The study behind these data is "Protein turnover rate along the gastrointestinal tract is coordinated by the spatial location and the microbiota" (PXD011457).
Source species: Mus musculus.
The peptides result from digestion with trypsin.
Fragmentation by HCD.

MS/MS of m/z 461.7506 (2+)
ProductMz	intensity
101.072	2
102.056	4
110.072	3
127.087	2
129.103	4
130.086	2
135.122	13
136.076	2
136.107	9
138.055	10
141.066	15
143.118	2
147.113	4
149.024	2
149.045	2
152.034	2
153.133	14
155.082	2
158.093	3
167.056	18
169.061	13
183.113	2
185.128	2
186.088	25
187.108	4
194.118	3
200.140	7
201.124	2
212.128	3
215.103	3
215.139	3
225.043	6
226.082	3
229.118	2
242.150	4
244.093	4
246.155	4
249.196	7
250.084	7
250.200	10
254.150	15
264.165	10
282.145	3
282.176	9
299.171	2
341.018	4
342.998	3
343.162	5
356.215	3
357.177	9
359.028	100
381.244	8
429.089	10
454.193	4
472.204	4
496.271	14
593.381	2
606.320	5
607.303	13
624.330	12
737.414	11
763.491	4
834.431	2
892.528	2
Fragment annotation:
153.133 → y1+
282.176 → y2+
381.244 → y3+
496.271 → y4+
624.330 → y5+
737.414 → y6+
186.088 → b2+
299.171 → b3+
135.122 → y1-H2O+
136.107 → y1-NH3+
264.165 → y2-H2O+
606.320 → y5-H2O+
607.303 → y5-NH3+
834.431 → y7-NH3+
169.061 → b2-NH3+
282.145 → b3-NH3+
158.093 → a2+
343.162 → QDV internal
357.177 → IQD internal
472.204 → QDVE internal
101.072 → imm. Q
102.056 → imm. E
Likeliest peptide: ANIQDVEK[+6.0201]
Confidence: near certain
Other candidates: none in contention
Calculated monoisotopic mass: 921.4863 Da | Mass error: +0.4 ppm | Explained intensity: 39% | Bond coverage: 6 of 7 | Protein: High mobility group nucleosome-binding domain-containing protein 5 (Hmgn5, Q9JL35) | Residues: 127-134 | Taxon: Mus musculus